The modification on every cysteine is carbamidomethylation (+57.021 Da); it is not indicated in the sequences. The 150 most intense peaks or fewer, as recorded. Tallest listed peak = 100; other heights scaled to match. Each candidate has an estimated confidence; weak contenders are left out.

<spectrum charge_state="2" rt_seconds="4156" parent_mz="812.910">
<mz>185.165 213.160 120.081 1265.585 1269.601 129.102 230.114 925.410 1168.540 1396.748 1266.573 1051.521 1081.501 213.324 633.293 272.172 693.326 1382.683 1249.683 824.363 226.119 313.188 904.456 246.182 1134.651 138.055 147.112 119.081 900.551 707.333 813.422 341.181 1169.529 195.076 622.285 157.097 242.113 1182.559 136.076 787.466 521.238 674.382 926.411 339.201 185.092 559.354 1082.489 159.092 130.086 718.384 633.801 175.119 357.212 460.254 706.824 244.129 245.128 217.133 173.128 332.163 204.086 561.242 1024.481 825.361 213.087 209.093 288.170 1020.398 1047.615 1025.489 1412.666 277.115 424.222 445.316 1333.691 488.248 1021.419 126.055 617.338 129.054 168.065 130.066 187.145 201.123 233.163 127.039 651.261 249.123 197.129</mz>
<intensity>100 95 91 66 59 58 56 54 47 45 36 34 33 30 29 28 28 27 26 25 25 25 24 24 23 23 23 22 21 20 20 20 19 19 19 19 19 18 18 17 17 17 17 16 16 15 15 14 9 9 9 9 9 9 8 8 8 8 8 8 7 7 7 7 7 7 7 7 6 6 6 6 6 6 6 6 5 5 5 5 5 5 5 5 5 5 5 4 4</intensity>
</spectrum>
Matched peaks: 147.112 (y1 +K), 246.182 (y2 +V), 521.238 (y4 +CD), 622.285 (y5 +T), 693.326 (y6 +A), 824.363 (y7 +M), 925.410 (y8 +T), 1024.481 (y9 +V), 1081.501 (y10 +G), 1168.540 (y11 +S), 1265.585 (y12 +P), 633.293 (y12(2+)), 1412.666 (y13 +F), 706.824 (y13(2+)), 213.160 (b2 +VI), 129.102 (y1-18), 130.086 (y1-17), 185.165 (a2), 226.119 (int SGV-18), 242.113 (int PSG), 244.129 (int SGV), 332.163 (int VTM), 341.181 (int PSGV), 120.081 (imm. F), 633.801 (y12(2+) iso1), 825.361 (y7 iso1), 926.411 (y8 iso1), 1025.489 (y9 iso1)
Best candidate: VIFPSGVTMATCDVK
P(correct): 99%
Explained intensity: 48%
Protein: Calx-beta domain-containing protein (DPMN_033043, A0A9D4M330)
Protein positions: 1679-1693
Neutral mass: 1623.805 Da
Residues the ladder does not order: V1-I2, C12-D13
Likely co-fragmented peptide: TQFDSFLLDNGLKK, charge 2, m/z 813.43; its peaks: 230.114 (b2), 445.316 (y4), 559.354 (y5), 674.382 (y6), 787.466 (y7), 900.551 (y8), 1047.615 (y9), 1134.651 (y10), 1249.683 (y11), 1396.748 (y12)

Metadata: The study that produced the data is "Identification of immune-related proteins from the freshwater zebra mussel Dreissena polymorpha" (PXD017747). The sample analysed here came from Dreissena polymorpha. The peptides come from proteins digested with trypsin. Instrument used: Q Exactive HF.